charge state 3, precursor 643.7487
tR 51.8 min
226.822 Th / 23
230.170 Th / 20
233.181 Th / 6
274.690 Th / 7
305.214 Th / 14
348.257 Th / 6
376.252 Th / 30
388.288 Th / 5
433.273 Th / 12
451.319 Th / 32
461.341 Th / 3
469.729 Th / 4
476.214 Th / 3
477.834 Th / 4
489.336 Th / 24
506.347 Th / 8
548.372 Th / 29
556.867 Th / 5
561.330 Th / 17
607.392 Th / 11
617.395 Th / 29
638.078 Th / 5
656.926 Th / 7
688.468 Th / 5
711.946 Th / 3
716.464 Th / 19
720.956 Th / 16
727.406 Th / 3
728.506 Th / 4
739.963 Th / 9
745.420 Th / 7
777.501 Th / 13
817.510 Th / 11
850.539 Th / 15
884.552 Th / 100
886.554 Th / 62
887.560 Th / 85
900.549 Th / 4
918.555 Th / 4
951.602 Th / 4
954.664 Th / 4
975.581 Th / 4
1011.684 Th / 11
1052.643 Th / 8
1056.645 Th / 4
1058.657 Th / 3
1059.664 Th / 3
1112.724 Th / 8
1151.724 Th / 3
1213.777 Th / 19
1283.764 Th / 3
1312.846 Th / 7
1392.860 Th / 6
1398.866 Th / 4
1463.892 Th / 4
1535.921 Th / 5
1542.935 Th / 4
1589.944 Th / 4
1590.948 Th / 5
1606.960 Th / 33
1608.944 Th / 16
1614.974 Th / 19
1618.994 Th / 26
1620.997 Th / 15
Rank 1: (tmtpro)-AIQVTTGAK(tmtpro)K(tmtpro) 99%
Mods: a TMTpro tag on the N-terminus, a TMTpro tag on K9 and a TMTpro tag on K10; Error: +0.1 ppm; Backbone bonds with an ion: 8 of 9; Observed mass: 1928.224 Da
Labelled peaks:
305.21  tag ion
348.26  a1
376.25  b1
451.32  y1
461.34  a2
477.83  y3^2
489.34  b2
506.35  y4^2
556.87  y5^2
607.39  y6^2
617.40  b3
638.08  precursor-NH3^3
656.93  y7^2
688.47  a4
711.95  y8-H2O^2
716.46  b4
720.96  y8^2
739.96  b9^2
777.50  y9^2
817.51  b5
900.55  b6-H2O
918.56  b6
954.66  y3
975.58  b7
1011.68  y4
1112.72  y5
1213.78  y6
1312.85  y7

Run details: Digested with trypsin. Analysis was carried out on Orbitrap Fusion Lumos.